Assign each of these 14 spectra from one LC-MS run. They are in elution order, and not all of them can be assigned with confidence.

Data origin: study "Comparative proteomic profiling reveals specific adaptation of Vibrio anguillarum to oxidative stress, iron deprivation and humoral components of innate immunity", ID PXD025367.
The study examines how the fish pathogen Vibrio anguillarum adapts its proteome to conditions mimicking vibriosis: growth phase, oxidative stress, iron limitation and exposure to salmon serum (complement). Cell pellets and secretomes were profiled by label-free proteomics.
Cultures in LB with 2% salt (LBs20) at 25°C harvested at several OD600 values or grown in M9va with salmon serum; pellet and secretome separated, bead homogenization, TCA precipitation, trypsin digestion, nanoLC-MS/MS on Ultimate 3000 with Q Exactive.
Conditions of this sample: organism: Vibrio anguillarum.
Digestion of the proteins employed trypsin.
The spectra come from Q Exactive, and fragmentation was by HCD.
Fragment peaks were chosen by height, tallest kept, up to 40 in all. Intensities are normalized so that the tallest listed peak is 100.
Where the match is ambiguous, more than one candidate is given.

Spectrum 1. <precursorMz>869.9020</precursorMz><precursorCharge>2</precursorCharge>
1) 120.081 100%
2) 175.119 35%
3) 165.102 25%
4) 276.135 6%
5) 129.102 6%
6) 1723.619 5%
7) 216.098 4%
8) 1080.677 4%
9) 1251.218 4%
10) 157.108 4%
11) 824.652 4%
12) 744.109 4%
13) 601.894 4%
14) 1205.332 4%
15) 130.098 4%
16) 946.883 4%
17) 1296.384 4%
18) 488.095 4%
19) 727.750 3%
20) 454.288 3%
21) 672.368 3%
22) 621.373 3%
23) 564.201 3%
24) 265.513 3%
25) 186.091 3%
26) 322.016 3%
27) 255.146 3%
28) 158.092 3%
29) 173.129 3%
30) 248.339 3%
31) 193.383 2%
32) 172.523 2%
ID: no confident match
Measured neutral mass: 1737.789 Da

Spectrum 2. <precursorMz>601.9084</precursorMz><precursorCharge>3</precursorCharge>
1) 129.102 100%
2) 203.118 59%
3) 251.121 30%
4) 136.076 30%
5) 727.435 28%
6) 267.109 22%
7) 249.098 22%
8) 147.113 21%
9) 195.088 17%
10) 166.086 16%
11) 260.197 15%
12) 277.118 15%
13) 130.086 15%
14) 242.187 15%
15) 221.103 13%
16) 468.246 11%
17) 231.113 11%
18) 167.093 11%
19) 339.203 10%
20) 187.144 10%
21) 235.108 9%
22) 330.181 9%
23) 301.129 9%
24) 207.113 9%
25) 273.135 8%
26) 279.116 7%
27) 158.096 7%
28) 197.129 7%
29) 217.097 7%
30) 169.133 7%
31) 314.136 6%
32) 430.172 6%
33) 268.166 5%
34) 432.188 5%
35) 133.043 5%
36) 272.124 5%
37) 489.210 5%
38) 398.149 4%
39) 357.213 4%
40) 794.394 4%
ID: none found
Measured neutral mass: 1802.703 Da

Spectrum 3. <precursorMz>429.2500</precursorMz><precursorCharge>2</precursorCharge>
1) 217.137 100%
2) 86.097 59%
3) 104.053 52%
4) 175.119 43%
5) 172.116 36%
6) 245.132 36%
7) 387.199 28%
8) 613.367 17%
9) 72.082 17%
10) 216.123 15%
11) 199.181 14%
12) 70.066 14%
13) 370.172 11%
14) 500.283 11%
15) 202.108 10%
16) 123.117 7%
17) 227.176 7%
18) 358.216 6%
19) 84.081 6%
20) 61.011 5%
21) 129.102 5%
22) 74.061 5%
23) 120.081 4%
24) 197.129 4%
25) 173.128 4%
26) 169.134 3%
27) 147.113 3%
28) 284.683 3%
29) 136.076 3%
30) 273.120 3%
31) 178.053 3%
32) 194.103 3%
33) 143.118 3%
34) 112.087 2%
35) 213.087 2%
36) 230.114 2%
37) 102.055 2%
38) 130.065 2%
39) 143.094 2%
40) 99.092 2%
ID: MLLIPDR
Probability correct: 50%
Measured neutral mass: 856.485 Da
Ion assignments: {"y1": 175.119, "y3": 387.199, "y4": 500.283, "y5": 613.367, "b2": 245.132, "b3": 358.216, "y2-NH3": 273.120, "y3-NH3": 370.172, "a2": 217.137, "internal LL-CO": 199.181, "internal PD": 213.087, "internal LL": 227.176, "imm(P)": 70.066, "imm(L/I)": 86.097, "imm(M)": 104.053, "imm(R-NH3)": 112.087}

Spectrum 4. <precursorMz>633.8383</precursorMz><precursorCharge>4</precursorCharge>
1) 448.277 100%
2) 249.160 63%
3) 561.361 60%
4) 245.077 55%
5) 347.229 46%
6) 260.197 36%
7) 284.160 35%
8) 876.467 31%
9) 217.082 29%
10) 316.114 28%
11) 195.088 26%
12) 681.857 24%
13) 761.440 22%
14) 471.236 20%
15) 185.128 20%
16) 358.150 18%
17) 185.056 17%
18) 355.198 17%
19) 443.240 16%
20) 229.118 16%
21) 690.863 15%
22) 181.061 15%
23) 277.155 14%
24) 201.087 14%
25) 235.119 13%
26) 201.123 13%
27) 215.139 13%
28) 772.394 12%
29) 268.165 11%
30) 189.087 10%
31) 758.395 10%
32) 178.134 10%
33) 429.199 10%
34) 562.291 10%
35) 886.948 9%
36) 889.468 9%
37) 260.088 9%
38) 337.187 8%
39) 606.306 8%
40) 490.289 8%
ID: unknown
Measured neutral mass: 2531.324 Da

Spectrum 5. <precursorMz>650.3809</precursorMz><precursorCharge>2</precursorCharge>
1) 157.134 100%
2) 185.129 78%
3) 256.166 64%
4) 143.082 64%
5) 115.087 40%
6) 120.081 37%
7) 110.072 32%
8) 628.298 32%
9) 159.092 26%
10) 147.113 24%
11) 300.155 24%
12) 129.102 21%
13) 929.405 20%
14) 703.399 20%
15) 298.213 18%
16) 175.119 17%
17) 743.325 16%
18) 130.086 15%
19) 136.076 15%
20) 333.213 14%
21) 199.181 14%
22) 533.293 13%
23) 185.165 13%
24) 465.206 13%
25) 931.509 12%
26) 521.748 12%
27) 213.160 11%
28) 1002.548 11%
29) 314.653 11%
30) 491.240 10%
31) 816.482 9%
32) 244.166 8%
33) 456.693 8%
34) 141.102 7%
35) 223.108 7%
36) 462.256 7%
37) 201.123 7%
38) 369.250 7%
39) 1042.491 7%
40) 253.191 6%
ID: ALAIDDQISLLK
Probability correct: 85%
Modifications: none
Error: +2.1 ppm
Explained intensity: 43%
Measured neutral mass: 1298.747 Da
Ion assignments: {"y1": 147.113, "y7": 816.482, "y8": 931.509, "b2": 185.129, "b3": 256.166, "b4": 369.250, "y1-H2O": 129.102, "y1-NH3": 130.086, "a2": 157.134, "internal LAI": 298.213, "internal AID": 300.155}

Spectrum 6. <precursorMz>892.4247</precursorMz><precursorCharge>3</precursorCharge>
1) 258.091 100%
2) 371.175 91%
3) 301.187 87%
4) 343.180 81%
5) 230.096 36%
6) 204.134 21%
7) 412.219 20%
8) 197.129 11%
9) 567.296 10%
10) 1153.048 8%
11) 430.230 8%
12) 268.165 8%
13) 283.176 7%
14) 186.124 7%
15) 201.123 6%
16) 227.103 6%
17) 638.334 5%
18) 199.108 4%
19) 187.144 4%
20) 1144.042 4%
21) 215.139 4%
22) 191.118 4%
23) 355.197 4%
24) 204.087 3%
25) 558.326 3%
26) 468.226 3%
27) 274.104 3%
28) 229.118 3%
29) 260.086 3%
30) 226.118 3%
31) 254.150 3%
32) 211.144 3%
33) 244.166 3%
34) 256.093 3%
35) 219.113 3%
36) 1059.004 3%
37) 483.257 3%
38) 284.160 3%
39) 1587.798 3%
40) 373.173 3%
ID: none found
Measured neutral mass: 2674.252 Da

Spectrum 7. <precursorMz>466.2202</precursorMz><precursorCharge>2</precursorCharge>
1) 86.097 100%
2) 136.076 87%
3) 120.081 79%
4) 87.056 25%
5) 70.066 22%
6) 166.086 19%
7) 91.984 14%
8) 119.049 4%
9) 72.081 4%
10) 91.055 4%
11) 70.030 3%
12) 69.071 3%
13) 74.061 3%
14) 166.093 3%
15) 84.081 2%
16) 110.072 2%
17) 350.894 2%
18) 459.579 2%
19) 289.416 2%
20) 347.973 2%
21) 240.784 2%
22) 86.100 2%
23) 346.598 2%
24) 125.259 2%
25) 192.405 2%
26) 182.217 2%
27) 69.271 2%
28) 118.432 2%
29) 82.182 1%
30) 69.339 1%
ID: not identified
Measured neutral mass: 930.426 Da

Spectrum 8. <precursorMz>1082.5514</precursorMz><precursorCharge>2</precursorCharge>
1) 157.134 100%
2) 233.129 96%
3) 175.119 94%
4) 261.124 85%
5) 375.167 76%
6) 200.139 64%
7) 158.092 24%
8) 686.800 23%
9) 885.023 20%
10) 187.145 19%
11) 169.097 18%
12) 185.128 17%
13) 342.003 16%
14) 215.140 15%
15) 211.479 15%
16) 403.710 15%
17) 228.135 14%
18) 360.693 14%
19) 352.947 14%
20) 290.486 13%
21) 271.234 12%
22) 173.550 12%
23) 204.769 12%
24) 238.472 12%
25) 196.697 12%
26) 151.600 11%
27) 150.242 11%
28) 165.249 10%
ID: unassigned
Measured neutral mass: 2163.088 Da

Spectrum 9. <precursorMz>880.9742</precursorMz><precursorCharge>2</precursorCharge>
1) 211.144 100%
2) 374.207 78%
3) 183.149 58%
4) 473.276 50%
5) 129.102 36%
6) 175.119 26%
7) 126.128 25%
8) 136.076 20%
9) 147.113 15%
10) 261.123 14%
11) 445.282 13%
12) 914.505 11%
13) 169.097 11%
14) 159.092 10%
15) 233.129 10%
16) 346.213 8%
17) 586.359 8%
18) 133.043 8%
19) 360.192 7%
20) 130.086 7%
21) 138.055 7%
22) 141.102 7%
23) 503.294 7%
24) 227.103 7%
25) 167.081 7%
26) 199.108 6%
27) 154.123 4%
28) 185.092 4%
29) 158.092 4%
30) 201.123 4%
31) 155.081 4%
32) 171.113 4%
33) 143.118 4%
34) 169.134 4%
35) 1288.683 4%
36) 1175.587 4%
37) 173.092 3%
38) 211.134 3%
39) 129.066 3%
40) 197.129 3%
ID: no peptide assigned
Measured neutral mass: 1759.934 Da

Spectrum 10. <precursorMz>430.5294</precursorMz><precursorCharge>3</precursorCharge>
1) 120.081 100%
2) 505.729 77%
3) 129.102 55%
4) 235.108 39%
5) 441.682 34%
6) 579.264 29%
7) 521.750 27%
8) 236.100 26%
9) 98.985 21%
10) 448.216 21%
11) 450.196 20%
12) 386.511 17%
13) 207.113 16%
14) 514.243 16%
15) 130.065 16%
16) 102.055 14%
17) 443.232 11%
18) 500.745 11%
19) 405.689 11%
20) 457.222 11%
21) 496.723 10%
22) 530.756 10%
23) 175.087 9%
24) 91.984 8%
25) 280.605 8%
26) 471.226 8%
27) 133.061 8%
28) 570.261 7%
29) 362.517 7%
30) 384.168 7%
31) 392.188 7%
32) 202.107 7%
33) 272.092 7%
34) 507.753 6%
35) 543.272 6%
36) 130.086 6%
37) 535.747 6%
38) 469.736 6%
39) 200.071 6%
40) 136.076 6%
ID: unidentified
Measured neutral mass: 1288.566 Da

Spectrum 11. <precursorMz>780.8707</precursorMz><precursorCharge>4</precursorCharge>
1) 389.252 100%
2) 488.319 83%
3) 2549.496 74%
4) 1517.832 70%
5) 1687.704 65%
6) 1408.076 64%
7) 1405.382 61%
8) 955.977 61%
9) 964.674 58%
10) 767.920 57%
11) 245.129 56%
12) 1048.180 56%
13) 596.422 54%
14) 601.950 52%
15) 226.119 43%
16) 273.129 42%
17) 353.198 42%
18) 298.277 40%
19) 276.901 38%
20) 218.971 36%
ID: unidentified
Measured neutral mass: 3119.454 Da

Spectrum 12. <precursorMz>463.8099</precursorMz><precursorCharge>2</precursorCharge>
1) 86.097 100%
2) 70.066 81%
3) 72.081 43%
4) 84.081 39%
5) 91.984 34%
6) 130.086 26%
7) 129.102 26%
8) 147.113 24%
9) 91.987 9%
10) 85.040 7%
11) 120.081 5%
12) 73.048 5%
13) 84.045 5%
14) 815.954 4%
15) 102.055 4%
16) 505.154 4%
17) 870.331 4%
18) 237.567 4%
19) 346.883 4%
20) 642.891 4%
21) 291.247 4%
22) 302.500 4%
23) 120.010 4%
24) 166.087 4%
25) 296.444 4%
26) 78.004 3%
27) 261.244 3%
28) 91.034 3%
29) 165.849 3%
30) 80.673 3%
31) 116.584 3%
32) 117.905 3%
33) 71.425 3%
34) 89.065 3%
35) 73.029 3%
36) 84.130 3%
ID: unknown
Measured neutral mass: 925.605 Da

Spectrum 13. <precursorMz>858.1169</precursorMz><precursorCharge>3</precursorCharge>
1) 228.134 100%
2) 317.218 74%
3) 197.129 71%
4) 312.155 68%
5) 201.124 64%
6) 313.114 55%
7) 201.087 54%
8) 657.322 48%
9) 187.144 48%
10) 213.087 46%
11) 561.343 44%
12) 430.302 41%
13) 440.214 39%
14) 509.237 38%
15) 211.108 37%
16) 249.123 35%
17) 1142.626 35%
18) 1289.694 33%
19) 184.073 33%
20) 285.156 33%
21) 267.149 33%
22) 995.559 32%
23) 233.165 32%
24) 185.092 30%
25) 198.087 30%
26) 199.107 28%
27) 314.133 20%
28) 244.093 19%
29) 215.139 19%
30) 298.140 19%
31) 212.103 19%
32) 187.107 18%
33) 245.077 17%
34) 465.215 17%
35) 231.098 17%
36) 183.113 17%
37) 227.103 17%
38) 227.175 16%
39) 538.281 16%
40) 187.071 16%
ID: none found
Measured neutral mass: 2571.329 Da
Seems to contain ions of: VQGASVDPVDQSVFFTSFVMIGIK (3+), giving b2 228.134, b3 285.156, y3 317.218, y4 430.302, y5 561.343, b7 657.322, y9 995.559, y10 1142.626, y11 1289.694

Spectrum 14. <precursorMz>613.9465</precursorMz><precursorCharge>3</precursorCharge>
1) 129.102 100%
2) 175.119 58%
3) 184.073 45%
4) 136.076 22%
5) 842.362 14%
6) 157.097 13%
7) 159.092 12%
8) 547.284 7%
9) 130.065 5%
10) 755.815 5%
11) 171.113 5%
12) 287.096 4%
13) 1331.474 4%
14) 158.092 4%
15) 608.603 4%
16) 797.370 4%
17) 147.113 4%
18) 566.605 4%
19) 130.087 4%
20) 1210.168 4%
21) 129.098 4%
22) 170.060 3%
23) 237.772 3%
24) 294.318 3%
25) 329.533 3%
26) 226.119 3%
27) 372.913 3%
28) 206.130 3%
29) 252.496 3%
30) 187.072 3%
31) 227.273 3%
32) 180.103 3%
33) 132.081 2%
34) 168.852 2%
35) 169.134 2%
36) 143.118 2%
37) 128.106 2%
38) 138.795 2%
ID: none found
Measured neutral mass: 1838.818 Da